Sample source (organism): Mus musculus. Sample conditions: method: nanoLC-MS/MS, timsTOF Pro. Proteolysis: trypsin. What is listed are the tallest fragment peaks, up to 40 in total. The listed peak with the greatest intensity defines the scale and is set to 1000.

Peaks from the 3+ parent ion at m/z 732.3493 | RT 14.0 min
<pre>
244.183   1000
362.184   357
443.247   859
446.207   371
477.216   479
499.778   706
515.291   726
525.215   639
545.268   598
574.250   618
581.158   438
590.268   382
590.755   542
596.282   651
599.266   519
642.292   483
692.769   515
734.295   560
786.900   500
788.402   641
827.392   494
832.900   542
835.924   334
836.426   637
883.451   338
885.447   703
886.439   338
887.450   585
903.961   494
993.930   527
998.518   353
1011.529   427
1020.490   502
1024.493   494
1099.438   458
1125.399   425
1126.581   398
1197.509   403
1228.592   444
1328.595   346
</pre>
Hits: {"FDFDVSDDKQLPC(cam)LVGDPK": "highly likely"}
Modified residues: carbamidomethylation on C13 | Mass error: +0.4 ppm | Bonds covered: 7 of 18 | Source protein: Steroid 17-alpha-hydroxylase/17,20 lyase (Cyp17a1, P27786) | Residues: 462-480 | Protein's organism: Mus musculus | Order not fixed by the main ion series: D2-D4, V5-K9, C13-L14, V15-K19
Fragment assignments:
ion	m/z
y5	515.291
y9(2+)	499.778
y8	885.447
y7	788.402
y15(2+) iso1	836.426
b10-NH3(2+)	590.755
b10(2+)	599.266
y18(2+)	1024.493
int PC(cam)LVGD	642.292
b10	1197.509
y10	1126.581
y9	998.518
y15(2+)	835.924